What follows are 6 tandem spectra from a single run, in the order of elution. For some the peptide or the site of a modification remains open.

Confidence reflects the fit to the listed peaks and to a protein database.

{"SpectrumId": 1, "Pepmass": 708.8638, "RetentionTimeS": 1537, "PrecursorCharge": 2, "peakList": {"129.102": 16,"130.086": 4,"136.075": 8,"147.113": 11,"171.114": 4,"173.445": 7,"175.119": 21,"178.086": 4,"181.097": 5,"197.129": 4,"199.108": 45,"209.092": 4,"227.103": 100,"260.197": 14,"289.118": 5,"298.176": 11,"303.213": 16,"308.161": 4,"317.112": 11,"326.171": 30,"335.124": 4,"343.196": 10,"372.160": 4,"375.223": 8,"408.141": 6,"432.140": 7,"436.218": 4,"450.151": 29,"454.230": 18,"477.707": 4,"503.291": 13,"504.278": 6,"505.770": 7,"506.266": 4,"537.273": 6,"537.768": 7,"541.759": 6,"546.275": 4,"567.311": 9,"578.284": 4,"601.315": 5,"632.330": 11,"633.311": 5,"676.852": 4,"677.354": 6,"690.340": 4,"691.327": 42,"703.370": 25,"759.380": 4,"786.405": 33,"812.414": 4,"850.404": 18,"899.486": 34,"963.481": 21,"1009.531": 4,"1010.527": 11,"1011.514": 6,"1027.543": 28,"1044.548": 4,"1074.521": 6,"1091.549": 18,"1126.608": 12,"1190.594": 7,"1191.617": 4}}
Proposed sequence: [Delta:H(2)C(2)]-EAVQLM[Oxidation]AEAEKR 0.85
Modified residues: an acetaldehyde adduct on the N-terminus and oxidation on M6 | Calculated monoisotopic mass: 1415.7079 Da | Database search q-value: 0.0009 | Protein's organism: Mus musculus
Identified fragments: 171.114: internal AV, 175.119: y1, 199.108: a2, 209.092: b2-H2O, 227.103: b2, 298.176: a3, 303.213: y2, 308.161: b3-H2O, 326.171: b3, 436.218: b4-H2O, 454.230: b4, 503.291: y4, 537.273: y9-H2O(2+), 537.768: y9-NH3(2+), 546.275: y9(2+), 567.311: b5, 632.330: y5, 703.370: y6, 786.405: y7-CH4SO, 850.404: y7, 899.486: y8-CH4SO, 963.481: y8, 1027.543: y9-CH4SO, 1074.521: y9-NH3, 1091.549: y9

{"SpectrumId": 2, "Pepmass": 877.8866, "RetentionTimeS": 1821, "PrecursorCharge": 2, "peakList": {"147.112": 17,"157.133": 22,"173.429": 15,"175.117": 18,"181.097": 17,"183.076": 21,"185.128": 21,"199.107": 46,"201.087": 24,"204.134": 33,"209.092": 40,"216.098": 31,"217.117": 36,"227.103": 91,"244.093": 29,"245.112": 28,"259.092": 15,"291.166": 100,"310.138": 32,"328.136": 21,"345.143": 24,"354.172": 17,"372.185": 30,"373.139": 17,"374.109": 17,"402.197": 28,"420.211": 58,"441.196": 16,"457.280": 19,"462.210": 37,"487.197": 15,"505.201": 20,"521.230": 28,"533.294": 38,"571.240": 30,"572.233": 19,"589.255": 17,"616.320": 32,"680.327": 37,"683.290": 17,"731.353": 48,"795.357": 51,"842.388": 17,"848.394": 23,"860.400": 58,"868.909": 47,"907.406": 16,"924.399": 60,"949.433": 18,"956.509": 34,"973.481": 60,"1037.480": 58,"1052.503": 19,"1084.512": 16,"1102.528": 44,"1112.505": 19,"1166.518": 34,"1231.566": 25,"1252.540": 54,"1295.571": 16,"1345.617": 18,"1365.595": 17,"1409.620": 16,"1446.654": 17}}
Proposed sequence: [Acetyl]-TTTNEELEDM[Oxidation]LESGK 0.85
Modified residues: acetylation on the N-terminus and oxidation on M10 | Chemical formula: C70H115N17O33S | Calculated monoisotopic mass: 1753.7564 Da | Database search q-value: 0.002 | Protein's organism: Mus musculus
Identified fragments: 147.112: y1, 204.134: y2, 217.117: a2, 227.103: b2-H2O, 245.112: b2, 291.166: y3, 345.143: internal TNE, 402.197: y4-H2O, 420.211: y4, 533.294: y5, 571.240: b5-H2O, 589.255: b5, 680.327: y6, 731.353: y7-CH4SO, 795.357: y7, 860.400: y8-CH4SO, 924.399: y8, 973.481: y9-CH4SO, 1037.480: y9, 1102.528: y10-CH4SO, 1166.518: y10, 1231.566: y11-CH4SO, 1295.571: y11, 1345.617: y12-CH4SO, 1409.620: y12, 1446.654: y13-CH4SO

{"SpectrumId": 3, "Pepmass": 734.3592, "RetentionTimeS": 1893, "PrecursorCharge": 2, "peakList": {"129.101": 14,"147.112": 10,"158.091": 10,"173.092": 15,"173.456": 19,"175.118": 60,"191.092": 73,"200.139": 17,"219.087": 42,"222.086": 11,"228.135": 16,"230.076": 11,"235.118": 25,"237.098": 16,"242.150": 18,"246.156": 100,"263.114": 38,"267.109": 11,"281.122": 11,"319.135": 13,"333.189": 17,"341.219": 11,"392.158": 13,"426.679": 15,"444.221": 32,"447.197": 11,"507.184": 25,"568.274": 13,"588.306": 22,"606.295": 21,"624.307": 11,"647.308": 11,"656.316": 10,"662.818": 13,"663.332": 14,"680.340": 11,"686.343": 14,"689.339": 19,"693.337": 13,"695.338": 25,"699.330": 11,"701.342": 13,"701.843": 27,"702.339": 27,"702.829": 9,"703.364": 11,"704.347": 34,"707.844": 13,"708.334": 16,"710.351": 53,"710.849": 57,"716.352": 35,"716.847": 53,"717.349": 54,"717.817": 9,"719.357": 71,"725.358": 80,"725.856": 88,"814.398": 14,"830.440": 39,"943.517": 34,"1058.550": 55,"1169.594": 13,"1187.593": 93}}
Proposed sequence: [Acetyl]-THEDILENLDAR 0.90
Modified residues: acetylation on the N-terminus | Chemical formula: C61H98N18O24 | Calculated monoisotopic mass: 1466.7001 Da | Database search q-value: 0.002 | Protein's organism: Mus musculus
Identified fragments: 158.091: y1-NH3, 175.118: y1, 200.139: internal NL-CO, 228.135: internal NL, 246.156: y2, 263.114: b2-H2O, 267.109: internal HE, 281.122: b2, 392.158: b3-H2O, 507.184: b4-H2O, 588.306: y5, 647.308: b11(2+), 662.818: y11(2+), 699.330: y6-H2O, 717.349: y6, 725.358: parent-H2O(2+), 725.856: parent-NH3(2+), 830.440: y7, 943.517: y8, 1058.550: y9, 1169.594: y10-H2O, 1187.593: y10

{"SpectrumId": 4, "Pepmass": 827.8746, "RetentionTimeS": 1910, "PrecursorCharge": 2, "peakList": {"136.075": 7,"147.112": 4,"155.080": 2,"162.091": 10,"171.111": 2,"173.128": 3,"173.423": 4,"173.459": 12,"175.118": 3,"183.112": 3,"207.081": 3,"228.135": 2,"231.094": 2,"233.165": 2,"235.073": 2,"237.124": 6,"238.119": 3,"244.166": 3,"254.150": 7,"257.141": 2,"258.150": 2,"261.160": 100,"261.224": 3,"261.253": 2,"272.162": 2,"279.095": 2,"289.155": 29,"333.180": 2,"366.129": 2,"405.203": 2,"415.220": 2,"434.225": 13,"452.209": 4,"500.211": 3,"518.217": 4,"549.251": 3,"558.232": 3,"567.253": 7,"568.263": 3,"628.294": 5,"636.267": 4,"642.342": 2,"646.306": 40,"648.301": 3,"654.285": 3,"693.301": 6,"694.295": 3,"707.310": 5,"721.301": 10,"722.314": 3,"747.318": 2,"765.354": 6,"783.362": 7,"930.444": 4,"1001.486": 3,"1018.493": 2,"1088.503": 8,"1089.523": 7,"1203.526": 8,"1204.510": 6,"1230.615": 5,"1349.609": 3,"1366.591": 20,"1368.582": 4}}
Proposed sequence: [Delta:H(2)C(2)]-YVYDSAFHPDTGEK 0.90
Modified residues: an acetaldehyde adduct on the N-terminus | Calculated monoisotopic mass: 1653.7311 Da | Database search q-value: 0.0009 | Protein's organism: Mus musculus
Identified fragments: 136.075: Y immonium, 147.112: y1, 162.091: a1, 258.150: y2-H2O, 261.160: a2, 289.155: b2, 333.180: y3, 366.129: internal YDS, 434.225: y4, 452.209: b3, 549.251: y5, 567.253: b4, 628.294: y6-H2O, 636.267: b5-H2O, 646.306: y6, 654.285: b5, 707.310: b6-H2O, 765.354: y7-H2O, 783.362: y7, 930.444: y8, 1001.486: y9, 1088.503: y10, 1203.526: y11, 1366.591: y12

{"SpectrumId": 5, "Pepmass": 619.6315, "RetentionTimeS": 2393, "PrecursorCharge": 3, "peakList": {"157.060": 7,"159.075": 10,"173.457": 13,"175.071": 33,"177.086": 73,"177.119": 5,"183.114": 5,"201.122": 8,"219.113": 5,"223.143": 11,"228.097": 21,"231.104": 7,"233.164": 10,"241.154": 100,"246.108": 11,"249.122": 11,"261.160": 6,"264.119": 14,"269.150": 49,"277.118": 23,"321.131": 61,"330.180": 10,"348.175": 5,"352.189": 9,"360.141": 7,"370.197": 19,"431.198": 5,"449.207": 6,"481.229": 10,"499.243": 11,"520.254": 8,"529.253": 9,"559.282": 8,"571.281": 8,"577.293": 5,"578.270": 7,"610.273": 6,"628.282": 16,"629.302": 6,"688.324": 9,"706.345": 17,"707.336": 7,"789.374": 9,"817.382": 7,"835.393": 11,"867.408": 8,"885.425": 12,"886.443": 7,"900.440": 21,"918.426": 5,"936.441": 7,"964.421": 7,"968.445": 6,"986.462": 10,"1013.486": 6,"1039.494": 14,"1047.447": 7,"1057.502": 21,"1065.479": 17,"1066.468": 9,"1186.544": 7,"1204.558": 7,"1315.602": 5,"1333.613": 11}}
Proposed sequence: [Delta:H(2)C(2)]-ELTEEKETAFEFLSSA 0.80
Identified fragments: 157.060: internal SS-H2O, 159.075: y2-H2O, 175.071: internal SS, 177.086: y2, 183.114: internal LS-H2O, 201.122: internal LS, 219.113: internal AF, 233.164: internal FL-CO, 241.154: a2, 246.108: y3-H2O, 249.122: internal FE-CO, 261.160: internal FL, 264.119: y3, 269.150: b2, 277.118: internal FE, 352.189: b3-H2O, 360.141: internal TEE, 370.197: b3, 481.229: b4-H2O, 499.243: b4, 520.254: b9-H2O(2+), 529.253: b9(2+), 610.273: b5-H2O, 628.282: b5, 867.408: b7-H2O, 885.425: b7, 968.445: b8-H2O, 986.462: b8, 1039.494: b9-H2O, 1057.502: b9, 1186.544: b10-H2O, 1204.558: b10, 1315.602: b11-H2O, 1333.613: b11

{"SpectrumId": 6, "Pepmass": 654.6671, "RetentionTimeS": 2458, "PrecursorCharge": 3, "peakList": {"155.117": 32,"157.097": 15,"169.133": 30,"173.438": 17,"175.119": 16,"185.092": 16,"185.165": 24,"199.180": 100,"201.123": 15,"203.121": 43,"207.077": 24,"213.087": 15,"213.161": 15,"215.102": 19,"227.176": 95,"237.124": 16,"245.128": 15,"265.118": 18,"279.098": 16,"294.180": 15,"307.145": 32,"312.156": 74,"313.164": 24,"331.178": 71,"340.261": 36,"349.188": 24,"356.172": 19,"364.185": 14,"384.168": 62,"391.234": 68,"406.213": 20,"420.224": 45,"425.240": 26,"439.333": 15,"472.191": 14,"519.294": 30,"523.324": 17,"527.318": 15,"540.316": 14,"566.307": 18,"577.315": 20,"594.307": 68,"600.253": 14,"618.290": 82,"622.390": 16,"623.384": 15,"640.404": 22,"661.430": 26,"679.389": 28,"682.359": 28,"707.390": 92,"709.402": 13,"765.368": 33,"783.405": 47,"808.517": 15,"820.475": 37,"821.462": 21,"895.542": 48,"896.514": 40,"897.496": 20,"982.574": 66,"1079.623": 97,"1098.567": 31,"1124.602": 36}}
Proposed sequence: [Delta:H(2)C(2)]-HGYPLILYDVFPDVC[Carbamidomethyl]K 0.85
Modified residues: an acetaldehyde adduct on the N-terminus and carbamidomethylation on C15 | Calculated monoisotopic mass: 1960.9757 Da | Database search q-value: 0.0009 | Protein's organism: Mus musculus
Identified fragments: 307.145: y2, 312.156: internal PDV, 340.261: internal LIL, 356.172: a3, 384.168: b3, 406.213: y3, 472.191: internal PDVC[Carbamidomethyl], 566.307: a5, 594.307: b5, 618.290: y5, 707.390: b6, 765.368: y6, 820.475: b7, 1098.567: b9

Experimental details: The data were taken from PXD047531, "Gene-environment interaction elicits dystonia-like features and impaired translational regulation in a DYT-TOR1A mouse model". The material is from Mus musculus. The study tests whether a peripheral nerve crush injury triggers dystonia-like movement in mice carrying the DYT-TOR1A knock-in mutation, compared with wild-type mice. Cortex, striatum and cerebellum from injured and naive animals were profiled by proteomics as part of a multi-omic analysis. Sample conditions: material: cerebral cortex; treatment: naive (no nerve injury); fraction: 5. Protease for the digest: trypsin. The mass spectrometer used was Orbitrap Fusion, with HCD as the fragmentation method.